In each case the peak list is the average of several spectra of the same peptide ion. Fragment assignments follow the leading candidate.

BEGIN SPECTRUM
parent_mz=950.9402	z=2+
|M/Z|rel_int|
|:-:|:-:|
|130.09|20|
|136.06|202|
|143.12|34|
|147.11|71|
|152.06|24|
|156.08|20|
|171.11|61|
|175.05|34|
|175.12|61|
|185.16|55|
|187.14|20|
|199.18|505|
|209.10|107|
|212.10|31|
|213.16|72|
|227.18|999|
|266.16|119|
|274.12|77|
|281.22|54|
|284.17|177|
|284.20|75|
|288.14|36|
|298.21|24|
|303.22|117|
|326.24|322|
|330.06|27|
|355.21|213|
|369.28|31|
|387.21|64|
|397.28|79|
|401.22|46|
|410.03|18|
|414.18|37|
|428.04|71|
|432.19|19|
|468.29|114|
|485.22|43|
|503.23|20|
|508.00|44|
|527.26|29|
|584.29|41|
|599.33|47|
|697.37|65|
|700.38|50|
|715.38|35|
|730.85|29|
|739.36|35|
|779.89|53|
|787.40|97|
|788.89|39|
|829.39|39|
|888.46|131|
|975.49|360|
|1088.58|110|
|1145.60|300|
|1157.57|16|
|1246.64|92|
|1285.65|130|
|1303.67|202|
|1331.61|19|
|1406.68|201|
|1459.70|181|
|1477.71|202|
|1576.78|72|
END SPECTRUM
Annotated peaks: 130.09 y1-NH3, 143.12 internal VA-CO, 147.11 y1, 171.11 internal VA, 175.05 internal AC, 185.16 internal LV-CO, 199.18 a2, 209.10 internal AH, 213.16 internal LV, 227.18 b2, 266.16 y2-H2O, 274.12 internal VAC, 284.17 y2, 284.20 internal LVA, 326.24 b3, 355.21 y3, 369.28 a4, 387.21 internal LVAC, 397.28 b4, 468.29 y4, 599.33 y5, 697.37 b8-H3PO4, 700.38 y6, 787.40 y7, 888.46 y8, 975.49 y9
Proposed sequence: ILVACGT[Phospho]GMSTSTMIAHK
Confidence: leaning, 75%
Other possibilities: ILVACGTGMS[Phospho]TSTMIAHK, doubtful, 25%
The fragments leave the site open.
Organism: Escherichia coli

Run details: The origin of the sample is Escherichia coli. The data were collected using HCD fragmentation.